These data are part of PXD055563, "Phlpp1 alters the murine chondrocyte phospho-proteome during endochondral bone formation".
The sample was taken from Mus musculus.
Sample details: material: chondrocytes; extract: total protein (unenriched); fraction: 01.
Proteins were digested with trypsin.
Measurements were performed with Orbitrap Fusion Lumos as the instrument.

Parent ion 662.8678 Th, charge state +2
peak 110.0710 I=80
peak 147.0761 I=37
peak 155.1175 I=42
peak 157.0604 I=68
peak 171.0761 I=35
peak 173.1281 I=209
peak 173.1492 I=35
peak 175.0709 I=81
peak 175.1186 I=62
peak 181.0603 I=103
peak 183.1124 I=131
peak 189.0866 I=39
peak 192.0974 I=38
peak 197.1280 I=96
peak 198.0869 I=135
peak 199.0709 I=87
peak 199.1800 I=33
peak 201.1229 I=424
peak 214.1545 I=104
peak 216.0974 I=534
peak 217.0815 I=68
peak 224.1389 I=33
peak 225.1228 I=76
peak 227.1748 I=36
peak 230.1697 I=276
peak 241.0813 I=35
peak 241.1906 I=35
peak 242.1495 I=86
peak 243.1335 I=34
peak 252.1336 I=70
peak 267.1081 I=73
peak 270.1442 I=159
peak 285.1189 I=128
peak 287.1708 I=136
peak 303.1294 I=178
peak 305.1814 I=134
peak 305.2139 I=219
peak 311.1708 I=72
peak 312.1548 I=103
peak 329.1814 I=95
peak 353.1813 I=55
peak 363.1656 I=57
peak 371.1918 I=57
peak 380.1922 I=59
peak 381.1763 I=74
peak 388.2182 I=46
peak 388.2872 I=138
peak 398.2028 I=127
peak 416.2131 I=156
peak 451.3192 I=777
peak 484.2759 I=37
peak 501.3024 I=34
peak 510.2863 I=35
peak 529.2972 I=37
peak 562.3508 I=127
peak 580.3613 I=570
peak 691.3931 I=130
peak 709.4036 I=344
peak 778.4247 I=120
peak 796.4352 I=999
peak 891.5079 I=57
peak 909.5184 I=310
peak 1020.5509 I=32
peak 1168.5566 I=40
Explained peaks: 451.32 = y1; 580.36 = y2; 709.40 = y3; 796.44 = y4; 909.52 = y5; 201.12 = b2; 416.21 = b4; 529.30 = b5; 562.35 = y2-H2O; 691.39 = y3-H2O; 778.42 = y4-H2O; 891.51 = y5-H2O; 1020.55 = y6-NH3; 510.29 = y6-H2O(2+); 183.11 = b2-H2O; 270.14 = b3-H2O; 398.20 = b4-H2O; 173.13 = a2; 388.22 = a4; 501.30 = a5; 147.08 = int(SS-CO); 157.06 = int(SS-H2O); 175.07 = int(SS); 189.09 = int(SE-CO); 198.09 = int(SQ-H2O); 199.07 = int(SE-H2O); 214.15 = int(QL-CO); 216.10 = int(SQ); 217.08 = int(SE); 242.15 = int(QL); 285.12 = int(SSQ-H2O); 303.13 = int(SSQ); 311.17 = int(SQL-H2O); 329.18 = int(SQL); 305.21 = cleaved tag
Peptide candidates:
#1 LSSQLSEEK[+304.2071]	near certain
Modifications: a TMTpro tag on K9
Formula: C50[13C]7H98N12[15N]2O21
Monoisotopic mass: 1323.7207 Da
Precursor error: +0.3 ppm
Cleavages seen: 6 of 8
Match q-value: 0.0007
From protein: Protein LYRIC (Mtdh, Q80WJ7)
Location: 292-300
Taxon: Mus musculus
Neutral mass: 1323.721 Da
Order not shown by the fragments: L1-S2, S3-Q4